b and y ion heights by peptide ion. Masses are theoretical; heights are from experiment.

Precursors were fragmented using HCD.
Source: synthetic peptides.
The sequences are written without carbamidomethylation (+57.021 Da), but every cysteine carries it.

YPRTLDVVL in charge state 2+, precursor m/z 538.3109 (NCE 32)
132.102;18% "y1"
231.170;13% "y2"
373.695;14% "b6 2+"
423.229;2% "b7 2+"
631.356;2% "b5"
746.383;94% "b6"
845.452;100% "b7"
912.551;2% "y8"
944.520;22% "b8"